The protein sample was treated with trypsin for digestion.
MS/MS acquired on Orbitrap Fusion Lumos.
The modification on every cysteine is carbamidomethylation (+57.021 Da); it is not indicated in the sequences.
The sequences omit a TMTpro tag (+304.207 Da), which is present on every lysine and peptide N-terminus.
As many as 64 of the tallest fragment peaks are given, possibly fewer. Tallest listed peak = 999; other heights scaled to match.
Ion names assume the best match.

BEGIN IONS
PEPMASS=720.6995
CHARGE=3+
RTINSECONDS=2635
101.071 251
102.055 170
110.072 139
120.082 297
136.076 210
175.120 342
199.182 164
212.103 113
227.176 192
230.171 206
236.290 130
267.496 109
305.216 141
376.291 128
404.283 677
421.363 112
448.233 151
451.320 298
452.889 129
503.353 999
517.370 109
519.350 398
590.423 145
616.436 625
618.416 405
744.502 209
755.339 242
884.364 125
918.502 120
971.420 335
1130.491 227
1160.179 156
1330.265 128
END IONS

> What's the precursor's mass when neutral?
Take the m/z, subtract 1.00728, multiply what remains by 3, and you get 2159.077 Da.

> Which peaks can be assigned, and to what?
175.120 y1 +R; 448.233 y3 +CL; 755.339 y5 +CF; 884.364 y6 +E; 971.420 y7 +S; 404.283 b1 +V; 503.353 b2 +V; 616.436 b3 +L; 744.502 b4 +Q; 376.291 a1; 101.071 immonium Q; 102.055 immonium E; 120.082 immonium F; 305.216 intact tag

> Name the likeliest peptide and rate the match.
VVLQTGESASECFCLR
Est. probability: 0.99
Other possibilities: none

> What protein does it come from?
Trafficking protein particle complex subunit 11 (Trappc11, B2RXC1), residues 951 to 966.

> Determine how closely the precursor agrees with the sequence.
The m/z should be 720.6965 in theory, so the error is +4.2 ppm.